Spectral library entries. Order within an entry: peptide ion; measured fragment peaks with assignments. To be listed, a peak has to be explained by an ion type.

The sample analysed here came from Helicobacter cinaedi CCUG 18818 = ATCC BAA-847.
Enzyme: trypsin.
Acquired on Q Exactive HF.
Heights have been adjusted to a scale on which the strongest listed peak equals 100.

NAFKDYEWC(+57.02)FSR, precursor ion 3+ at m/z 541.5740
102.0553 17.3 (imm E),
120.0810 77.0 (imm F),
133.0428 19.0 (imm C(cam)),
136.0759 47.8 (imm Y),
158.0924 56.7 (a2),
159.0915 89.4 (imm W),
175.1193 45.1 (y1),
186.0876 19.7 (b2),
207.1126 27.3 (internal FS-CO),
235.1084 12.8 (internal FS),
262.1514 23.7 (y2),
409.2181 60.6 (y3),
569.2504 100.0 (y4),
755.3284 69.9 (y5),
1047.4319 17.7 (y7),
1162.4655 38.5 (y8)
Assignment confidence: 0.99

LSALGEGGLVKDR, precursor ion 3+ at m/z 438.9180
131.0815 13.4 (internal SA-CO),
141.0660 7.7 (internal SA-H2O),
157.1337 55.2 (internal AL-CO),
159.0766 20.8 (internal SA),
171.1128 8.9 (internal LG),
173.1286 31.3 (a2),
175.1191 38.1 (y1),
183.1129 27.6 (b2-H2O),
185.1288 12.7 (internal AL),
187.0715 12.0 (internal GE),
201.1236 17.6 (b2),
254.1503 22.7 (b3-H2O),
272.1605 8.6 (b3),
290.1452 10.2 (y2),
372.7215 29.9 (y7 2+),
418.2414 29.7 (y3),
428.2375 10.4 (y8-H2O 2+),
437.2451 9.8 (y8 2+),
465.7557 45.3 (y9 2+),
517.3104 31.5 (y4),
522.2974 25.2 (y10 2+),
557.8144 7.9 (y11 2+),
630.3927 10.5 (y5),
687.4158 17.9 (y6),
744.4369 75.6 (y7),
873.4777 19.1 (y8),
930.5006 100.0 (y9),
1043.5848 8.9 (y10)
Assignment confidence: 0.99